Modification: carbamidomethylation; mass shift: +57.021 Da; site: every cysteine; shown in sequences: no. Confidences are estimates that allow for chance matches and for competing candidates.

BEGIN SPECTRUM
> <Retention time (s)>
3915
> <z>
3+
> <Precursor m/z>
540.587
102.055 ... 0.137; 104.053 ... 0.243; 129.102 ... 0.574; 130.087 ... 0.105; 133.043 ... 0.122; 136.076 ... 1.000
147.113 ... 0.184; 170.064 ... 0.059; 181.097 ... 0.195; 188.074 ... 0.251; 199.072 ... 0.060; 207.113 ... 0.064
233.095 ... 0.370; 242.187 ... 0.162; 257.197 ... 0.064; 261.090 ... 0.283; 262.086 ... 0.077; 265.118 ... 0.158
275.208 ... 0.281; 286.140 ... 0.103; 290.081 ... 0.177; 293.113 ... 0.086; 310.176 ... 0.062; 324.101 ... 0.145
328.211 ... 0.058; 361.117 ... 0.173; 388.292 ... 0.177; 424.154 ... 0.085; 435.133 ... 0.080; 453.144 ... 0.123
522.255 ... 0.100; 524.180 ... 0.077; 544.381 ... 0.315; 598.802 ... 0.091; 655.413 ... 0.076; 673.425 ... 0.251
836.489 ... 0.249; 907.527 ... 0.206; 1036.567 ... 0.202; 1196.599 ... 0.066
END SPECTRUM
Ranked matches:
  MEYCEAYEGVIKK - 99%
Mods: only the fixed ones | Formula: C71H110N16O23S2 | Backbone bonds with an ion: 10 of 12 | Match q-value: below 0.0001 | Species: Helicobacter cinaedi
Labelled peaks: [(136.08, "immonium Y"), (129.10, "y1-H2O"), (233.10, "a2"), (544.38, "y5"), (261.09, "b2"), (275.21, "y2"), (673.43, "y6"), (836.49, "y7"), (104.05, "immonium M"), (907.53, "y8"), (1036.57, "y9"), (147.11, "y1"), (290.08, "int CE"), (388.29, "y3"), (361.12, "int CEA"), (242.19, "int IK"), (265.12, "int EY-CO"), (324.10, "int YC"), (102.06, "immonium E"), (453.14, "int EYC"), (133.04, "immonium C(cam)"), (130.09, "y1-NH3"), (286.14, "int EGV"), (598.80, "y10^2"), (293.11, "int EY"), (424.15, "b3"), (435.13, "int EYC-H2O"), (524.18, "int YCEA"), (262.09, "int CE-CO"), (655.41, "y6-H2O"), (1196.60, "y10"), (257.20, "y2-H2O"), (328.21, "y6-H2O^2")]

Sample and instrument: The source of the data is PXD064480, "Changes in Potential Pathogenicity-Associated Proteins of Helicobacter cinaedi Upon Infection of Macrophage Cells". organism=Helicobacter cinaedi CCUG 18818 = ATCC BAA-847. Sample conditions: strain: ATCC BAA-847. Protein cleavage by trypsin. Measured on Q Exactive HF.